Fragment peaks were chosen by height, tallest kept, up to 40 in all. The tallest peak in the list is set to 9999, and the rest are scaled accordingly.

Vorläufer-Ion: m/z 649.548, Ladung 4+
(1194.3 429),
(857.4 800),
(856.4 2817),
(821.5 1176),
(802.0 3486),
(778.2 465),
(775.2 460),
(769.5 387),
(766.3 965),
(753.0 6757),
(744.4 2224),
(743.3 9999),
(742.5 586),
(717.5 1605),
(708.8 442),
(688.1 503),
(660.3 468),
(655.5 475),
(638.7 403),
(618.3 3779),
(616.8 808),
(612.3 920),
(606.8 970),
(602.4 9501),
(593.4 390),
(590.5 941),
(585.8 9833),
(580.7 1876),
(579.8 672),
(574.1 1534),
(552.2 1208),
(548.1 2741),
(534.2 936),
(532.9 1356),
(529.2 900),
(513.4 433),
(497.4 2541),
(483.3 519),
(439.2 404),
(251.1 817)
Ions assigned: y4 at 534.2; y6 +ED at 778.2; y11++ at 708.8; y12++ +D at 766.3; y13++ +A at 802.0; y14+++ +H at 580.7; y15+++ +L at 618.3; b3 +(+229.16)-EAV at 529.2; b5 +VD at 743.3; b6 +L at 856.4; b7++ +H at 497.4; b8++ +A at 532.9; b9++ +D at 590.5; b12++ +DSR at 769.5; b12+++ at 513.4; b14+++ +IS(+79.97) at 606.8; b16+++ +ED at 688.1; y10-H3PO4++ at 602.4; y12-H3PO4++ at 717.5; y13-H3PO4++ at 753.0; y14-H3PO4++ at 821.5; y14-H3PO4+++ at 548.1; y15-H3PO4+++ at 585.8; b10-H2O++ at 638.7; b14-H3PO4+++ at 574.1; b16-H3PO4+++ at 655.5; b19-H3PO4+++ at 775.2; b5 iso1 at 744.4; b6 iso1 at 857.4
Peptide candidates: {"(+229.16)-EAVVDLHADDSRIS(+79.97)EDETER": "70%", "(+229.16)-EAVVDLHADDS(+79.97)RISEDETER": "25%"}
Too few site-determining ions to place the modification firmly.
Protein match: Apoptotic chromatin condensation inducer in the nucleus (ACIN1, Q9UKV3) | Residues: 885-904

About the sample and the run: Sample: Homo sapiens. Recorded for this sample: strain: HEK293T; material: cells; extract: phosphopeptide enrichment (Fe-NTA); fraction: 2. For digestion, trypsin was used. The peptide ions were fragmented by CID; the mass spectrometer was Orbitrap Fusion Lumos. The fragment scans are low resolution (about ±0.5 m/z).